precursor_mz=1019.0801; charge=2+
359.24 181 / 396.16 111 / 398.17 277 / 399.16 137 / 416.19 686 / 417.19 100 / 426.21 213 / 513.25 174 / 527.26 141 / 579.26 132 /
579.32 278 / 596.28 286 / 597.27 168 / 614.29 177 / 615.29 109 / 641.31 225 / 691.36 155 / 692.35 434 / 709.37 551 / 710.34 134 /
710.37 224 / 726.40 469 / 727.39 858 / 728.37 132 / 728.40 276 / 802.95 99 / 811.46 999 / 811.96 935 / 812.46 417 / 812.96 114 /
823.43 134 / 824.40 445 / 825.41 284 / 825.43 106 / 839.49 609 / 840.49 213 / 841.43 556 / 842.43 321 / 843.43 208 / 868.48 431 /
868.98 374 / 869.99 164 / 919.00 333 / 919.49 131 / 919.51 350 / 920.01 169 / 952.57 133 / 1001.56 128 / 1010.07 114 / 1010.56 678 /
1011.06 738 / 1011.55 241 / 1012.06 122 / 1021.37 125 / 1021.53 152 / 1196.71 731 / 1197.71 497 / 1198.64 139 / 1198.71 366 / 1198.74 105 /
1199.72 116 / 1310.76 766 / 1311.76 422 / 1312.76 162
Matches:
#1 SITNPTLNPFIIFGYLVK | 99%
Molecular formula: C99H153N21O25
Theoretical neutral mass: 2036.1346 Da
Bonds covered: 12 of 17
Protein match: Photosystem II CP43 reaction center protein (psbC, P05700)
Protein positions: 186-203
Measured neutral mass: 2036.146 Da
Order not shown by the fragments: S1-I2, P9-F10, G14-Y15, L16-K18
Peak labels:
359.24,y3
398.17,b4-H2O
416.19,b4
417.19,b4+i
513.25,b5
579.32,y5
596.28,b6-H2O
614.29,b6
709.37,b7-H2O
726.40,y6
727.39,b7
728.37,b7+i
811.46,y14²⁺
823.43,b8-H2O
824.40,b8-NH3
825.41,b8-NH3+i
839.49,y7
840.49,y7+i
841.43,b8
842.43,b8+i
868.48,y15²⁺
919.51,y16²⁺
952.57,y8
1010.07,parent-H2O²⁺
1011.06,parent-NH3²⁺
1196.71,y10
1197.71,y10+i
1310.76,y11

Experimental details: organism=Euglena gracilis. Guanidine lysis, reduction/alkylation, methanol/chloroform precipitation, Trypsin/Lys-C digestion; K-epsilon-GG peptide immunoaffinity enrichment; nanoElute 2 LC with timsTOF HT, 60 min DDA, FragPipe search. Recorded for this sample: strain: NIES-48; material: cells; treatment: aerobic; medium: nitrogen-free modified Cramer-Myers medium pH 3.5; extract: K-epsilon-GG ubiquitin remnant peptide enrichment; method: timsTOF HT, 60 min gradient, DDA. Digest: trypsin. MS2 resolution: low (0.5 m/z tolerance).